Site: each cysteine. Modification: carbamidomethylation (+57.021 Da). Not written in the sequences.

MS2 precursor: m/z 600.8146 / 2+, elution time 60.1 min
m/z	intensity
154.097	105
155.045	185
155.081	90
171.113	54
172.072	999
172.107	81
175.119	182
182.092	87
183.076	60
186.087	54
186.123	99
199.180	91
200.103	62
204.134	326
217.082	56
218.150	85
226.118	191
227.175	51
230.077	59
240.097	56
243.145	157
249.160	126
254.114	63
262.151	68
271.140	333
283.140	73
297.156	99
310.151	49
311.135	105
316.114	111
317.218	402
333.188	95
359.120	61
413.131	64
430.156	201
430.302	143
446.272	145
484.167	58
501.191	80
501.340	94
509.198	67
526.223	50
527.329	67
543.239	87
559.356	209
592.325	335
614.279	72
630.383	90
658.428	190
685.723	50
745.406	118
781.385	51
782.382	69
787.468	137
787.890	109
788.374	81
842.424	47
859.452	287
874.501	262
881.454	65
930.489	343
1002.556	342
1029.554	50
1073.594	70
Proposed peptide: GNVANDEAILGK, 99%
Formula: C50H85N15O19
Calculated monoisotopic mass: 1199.6146 Da
Cleavages seen: 9 of 11
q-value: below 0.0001
Source protein: Polar amino acid uptake family ABC transporter, periplasmic substrate-binding protein (SPOA0069, Q5LLF8)
Protein positions: 200-211
Measured neutral mass: 1199.615 Da
Stretches of unproven order: G1-N2, G11-K12
Annotated peaks: y2 = 204.134, y3 = 317.218, y4 = 430.302, y5 = 501.340, y6 = 630.383, y7 = 745.406, y8 = 859.452, y9 = 930.489, y10 = 1029.554, b2 = 172.072, b3 = 271.140, y2-H2O = 186.123, y8-NH3 = 842.424, b2-NH3 = 155.045, b3-NH3 = 254.114, a3 = 243.145, int(VA) = 171.113, int(AN) = 186.087, int(IL-CO) = 199.180, int(IL) = 227.175, int(ND) = 230.077, int(DEA) = 316.114, int(NDE) = 359.120, int(ANDE) = 430.156

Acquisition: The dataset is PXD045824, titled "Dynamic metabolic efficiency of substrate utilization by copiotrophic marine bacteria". Organisms in this study: Alteromonas macleodii and Ruegeria pomeroyi DSS-3. Conditions of this sample: strain: DSS-3; material: cells; medium: glucose + acetate. The peptides result from digestion with trypsin. Instrument used: Orbitrap Fusion.